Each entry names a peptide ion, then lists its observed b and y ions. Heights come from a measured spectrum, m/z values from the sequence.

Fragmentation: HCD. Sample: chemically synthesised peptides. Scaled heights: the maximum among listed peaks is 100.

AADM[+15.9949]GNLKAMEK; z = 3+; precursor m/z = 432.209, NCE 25
143.0815 24 b2
147.1128 9 y1
258.1085 4 b3
276.1554 3 y2
407.1959 2 y3
445.7419 12 y8++
478.2330 6 y4
519.2595 27 y9++
576.7730 100 y10++
606.3279 3 y5
612.2916 47 y11++
719.4120 2 y6
833.4550 1 y7
890.4764 9 y8

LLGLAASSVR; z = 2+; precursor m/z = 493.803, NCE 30
175.1190 6 y1
227.1754 28 b2
284.1969 29 b3
352.2085 1 y7++
361.2194 2 y3
397.2809 2 b4
437.2613 2 y9++
448.2514 11 y4
519.2885 27 y5
590.3256 53 y6
703.4097 9 y7
760.4312 100 y8
873.5153 9 y9

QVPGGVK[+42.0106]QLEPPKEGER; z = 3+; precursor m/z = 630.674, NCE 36
175.1190 10 y1
228.1343 11 b2
358.1903 8 y6++
361.1830 10 y3
406.7167 34 y7++
490.2256 6 y4
618.3206 3 y5
676.8621 6 y11++
715.3734 18 y6
754.9070 2 y13++
783.4177 10 y14++
812.4261 100 y7
831.9441 24 y15++
941.4687 18 y8
1054.5527 21 y9
1182.6113 14 y10
1352.7168 11 y11

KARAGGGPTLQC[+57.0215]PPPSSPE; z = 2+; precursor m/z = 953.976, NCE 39
148.0604 5 y1
245.1132 100 y2
332.1452 17 y3
356.2405 8 b3
398.7249 12 b9++
427.2776 2 b4
455.2669 8 b10++
484.2990 3 b5
516.2300 15 y5
519.2961 11 b11++
541.3205 4 b6
598.3420 8 b7
599.3115 6 b12++
613.2828 95 y6
647.8379 5 b13++
695.3947 4 b8
696.3643 3 b14++
710.3356 49 y7
796.4424 9 b9
909.5265 18 b10
1037.5851 25 b11
1197.6157 9 b12
1294.6685 3 b13

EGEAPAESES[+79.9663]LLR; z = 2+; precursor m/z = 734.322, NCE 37
175.1190 100 y1
187.0713 46 b2
288.2030 22 y2
316.1139 57 b3
401.2871 18 y3
541.2499 28 y9++
784.3600 19 y6
1081.4926 47 y9

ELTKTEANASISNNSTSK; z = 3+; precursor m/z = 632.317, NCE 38
147.1128 5 y1
234.1448 14 y2
243.1339 6 b2
335.1925 16 y3
369.1748 3 y7++
422.2245 15 y4
479.7456 2 b9++
536.2675 14 y5
573.3243 2 b5
650.3104 20 y6
702.3668 4 b6
737.3424 100 y7
773.4039 7 b7
850.4265 25 y8
887.4469 5 b8
937.4585 18 y9
958.4840 2 b9
1008.4956 3 y10
1045.5160 2 b10

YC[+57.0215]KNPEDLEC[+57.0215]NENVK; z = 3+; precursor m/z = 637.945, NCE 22
147.1128 9 y1
324.1013 36 b2
382.1738 27 y6++
396.6709 45 b6++
446.6951 27 y7++
454.1844 55 b7++
503.2371 18 y8++
510.7264 55 b8++
566.2391 27 b4
575.2477 73 b9++
603.3097 27 y5
655.2630 18 b10++
673.7983 18 y11++
763.3403 100 y6
792.3345 9 b6
794.8672 91 y13++
833.8272 9 b13++
874.8826 45 y14++
883.3615 18 b14++
892.3829 82 y7
907.3615 27 b7
1005.4670 18 y8
1020.4455 18 b8
1120.4939 36 y9

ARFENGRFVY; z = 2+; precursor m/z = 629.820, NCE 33
182.0812 38 y1
228.1455 21 b2
281.1496 12 y2
375.2139 8 b3
416.2146 82 b7++
489.7488 35 b8++
504.2565 27 b4
539.2831 59 b9++
594.3015 11 y9++
618.2994 12 b5
641.3406 20 y5
675.3209 10 b6
755.3835 63 y6
884.4261 34 y7
1031.4945 100 y8

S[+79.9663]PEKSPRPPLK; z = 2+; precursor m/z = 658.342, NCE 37
147.1128 7 y1
265.0584 4 b2
357.2496 3 y3
394.1010 5 b3
397.7478 2 y7++
454.3024 22 y4
461.7953 14 y8++
526.3166 3 y9++
574.8430 17 y10++
610.4035 3 y5
707.4563 65 y6
794.4883 94 y7
862.3818 1 b7
922.5833 100 y8
1051.6259 11 y9